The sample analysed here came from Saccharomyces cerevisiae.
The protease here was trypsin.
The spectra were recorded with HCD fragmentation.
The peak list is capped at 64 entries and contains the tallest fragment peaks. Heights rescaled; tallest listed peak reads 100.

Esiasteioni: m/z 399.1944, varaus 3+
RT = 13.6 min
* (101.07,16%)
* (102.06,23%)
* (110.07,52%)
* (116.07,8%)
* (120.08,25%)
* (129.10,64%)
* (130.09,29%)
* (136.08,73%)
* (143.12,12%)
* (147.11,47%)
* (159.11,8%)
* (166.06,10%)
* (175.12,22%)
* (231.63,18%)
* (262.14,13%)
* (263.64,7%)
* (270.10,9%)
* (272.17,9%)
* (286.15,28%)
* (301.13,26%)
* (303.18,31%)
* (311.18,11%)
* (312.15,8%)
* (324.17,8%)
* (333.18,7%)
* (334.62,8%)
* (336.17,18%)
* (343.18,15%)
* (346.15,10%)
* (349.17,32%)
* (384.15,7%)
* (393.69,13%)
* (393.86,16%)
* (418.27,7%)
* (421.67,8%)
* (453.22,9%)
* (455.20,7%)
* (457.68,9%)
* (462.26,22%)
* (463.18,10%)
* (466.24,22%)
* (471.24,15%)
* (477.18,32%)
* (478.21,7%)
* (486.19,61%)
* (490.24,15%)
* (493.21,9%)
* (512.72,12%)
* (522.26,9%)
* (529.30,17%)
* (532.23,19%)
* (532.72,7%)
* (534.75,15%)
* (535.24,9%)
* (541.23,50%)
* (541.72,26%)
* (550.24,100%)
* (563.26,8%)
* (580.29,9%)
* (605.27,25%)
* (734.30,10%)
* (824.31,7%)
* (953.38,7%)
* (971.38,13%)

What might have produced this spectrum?
ARDFN[Deamidated]ELSDK, near certain, 99%

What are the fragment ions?
102.06 -> Imm-E, 120.08 -> Imm-F, 129.10 -> y1-H2O, 130.09 -> y1-NH3, 147.11 -> y1, 231.63 -> y4²⁺, 262.14 -> y2, 343.18 -> b3, 349.17 -> y3, 462.26 -> y4, 490.24 -> b4, 605.27 -> b5, 734.30 -> b6

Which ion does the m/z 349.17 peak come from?
Assignment for m/z 349.17: y3, i.e. the last 3 residues (SDK), charge 1+.